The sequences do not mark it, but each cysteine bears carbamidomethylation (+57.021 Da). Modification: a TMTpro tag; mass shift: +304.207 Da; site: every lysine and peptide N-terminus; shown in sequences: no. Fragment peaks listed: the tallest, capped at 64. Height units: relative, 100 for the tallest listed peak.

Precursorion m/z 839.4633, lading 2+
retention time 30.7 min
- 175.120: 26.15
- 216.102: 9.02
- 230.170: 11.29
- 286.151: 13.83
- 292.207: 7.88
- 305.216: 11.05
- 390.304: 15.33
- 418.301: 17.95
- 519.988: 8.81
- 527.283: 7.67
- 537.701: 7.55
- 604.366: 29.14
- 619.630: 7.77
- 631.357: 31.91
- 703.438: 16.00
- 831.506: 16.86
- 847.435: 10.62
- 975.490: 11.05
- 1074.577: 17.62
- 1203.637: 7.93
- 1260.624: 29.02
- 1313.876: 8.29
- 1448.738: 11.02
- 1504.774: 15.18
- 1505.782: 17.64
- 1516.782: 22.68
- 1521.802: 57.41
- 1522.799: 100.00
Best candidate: LGEVQSESAGIQR - very high, 99%
Elemental formula: C64[13C]7H121N19[15N]2O25
Theoretical neutral mass: 1676.9018 Da
Backbone bonds with an ion: 6 of 12
From protein: Pleckstrin homology domain containing, family A member 5 (Plekha5, E9Q6H8)
Residues: 846-858
Residues the ladder does not order: G2-E3, S6-E7, S8-Q12
Peak labels: 175.120 is y1; 286.151 is y2-NH3; 305.216 is tag ion; 390.304 is a1; 418.301 is b1; 604.366 is b3; 631.357 is y6; 703.438 is b4; 831.506 is b5; 847.435 is y8; 975.490 is y9; 1260.624 is y12

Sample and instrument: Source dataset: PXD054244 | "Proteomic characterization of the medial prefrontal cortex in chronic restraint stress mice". The biological source of the sample is Mus musculus. Sample details: material: medial prefrontal cortex. The peptides result from digestion with trypsin. Measured on Orbitrap Fusion Lumos.